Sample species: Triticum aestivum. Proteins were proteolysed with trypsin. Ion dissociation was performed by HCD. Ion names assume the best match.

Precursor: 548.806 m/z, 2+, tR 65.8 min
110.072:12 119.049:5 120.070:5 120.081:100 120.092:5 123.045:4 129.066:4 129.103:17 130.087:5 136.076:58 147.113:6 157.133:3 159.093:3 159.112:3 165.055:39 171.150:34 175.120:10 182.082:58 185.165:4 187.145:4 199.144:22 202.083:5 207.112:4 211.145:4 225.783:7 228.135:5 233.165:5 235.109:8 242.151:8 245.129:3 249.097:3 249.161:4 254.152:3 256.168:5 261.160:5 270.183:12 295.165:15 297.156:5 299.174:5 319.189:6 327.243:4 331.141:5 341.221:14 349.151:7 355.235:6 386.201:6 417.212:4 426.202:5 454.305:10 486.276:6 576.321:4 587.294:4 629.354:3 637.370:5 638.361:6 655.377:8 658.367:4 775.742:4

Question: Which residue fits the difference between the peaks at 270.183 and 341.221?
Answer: The match is alanine (A): gap 71.038, residue mass 71.037.

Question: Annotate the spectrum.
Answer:
  182.082 y1+
  295.165 y2+
  199.144 b2+
  270.183 b3+
  341.221 b4+
  454.305 b5+
  655.377 b7+
  637.370 b7-H2O+
  638.361 b7-NH3+
  171.150 a2+
  202.083 internal NS
  207.112 internal SF-CO
  228.135 internal LN
  233.165 internal FL-CO
  235.109 internal SF
  242.151 internal VAA
  256.168 internal AAL
  261.160 internal FL
  299.174 internal ALN
  331.141 internal NSF-H2O
  349.151 internal NSF
  355.235 internal VAAL
  120.081 immonium F
  136.076 immonium Y

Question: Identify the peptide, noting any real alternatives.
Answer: VVAALNSFLY
Confidence: 0.99
Other possibilities: none close

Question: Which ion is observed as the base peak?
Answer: For m/z 120.081, the assignment is immonium F: the immonium ion of phenylalanine.